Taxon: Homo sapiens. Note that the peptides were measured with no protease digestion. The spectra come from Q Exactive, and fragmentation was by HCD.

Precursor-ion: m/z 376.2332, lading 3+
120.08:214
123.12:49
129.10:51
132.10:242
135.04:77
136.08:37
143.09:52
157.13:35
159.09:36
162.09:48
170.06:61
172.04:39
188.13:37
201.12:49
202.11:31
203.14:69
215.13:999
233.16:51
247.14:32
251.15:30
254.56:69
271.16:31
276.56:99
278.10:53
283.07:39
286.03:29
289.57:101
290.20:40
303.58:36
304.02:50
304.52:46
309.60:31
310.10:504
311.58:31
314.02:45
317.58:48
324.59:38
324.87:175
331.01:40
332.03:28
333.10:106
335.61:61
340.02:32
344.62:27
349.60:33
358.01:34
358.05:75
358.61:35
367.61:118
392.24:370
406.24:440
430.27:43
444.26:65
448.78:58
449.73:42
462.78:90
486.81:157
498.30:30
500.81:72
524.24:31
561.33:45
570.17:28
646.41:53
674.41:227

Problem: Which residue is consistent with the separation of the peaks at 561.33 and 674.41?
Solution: With a residue mass of 113.08, leucine or isoleucine (L/I) matches the gap of 113.08.

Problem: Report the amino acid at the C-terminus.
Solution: L/I (leucine or isoleucine).

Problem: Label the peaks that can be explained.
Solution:
* 132.10 = y1
* 203.14 = y2
* 561.33 = b5
* 674.41 = b6
* 406.24 = b7²⁺
* 462.78 = b8²⁺
* 498.30 = b9²⁺
* 646.41 = a6

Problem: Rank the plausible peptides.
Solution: {"RPIGHLHLAL": "high"}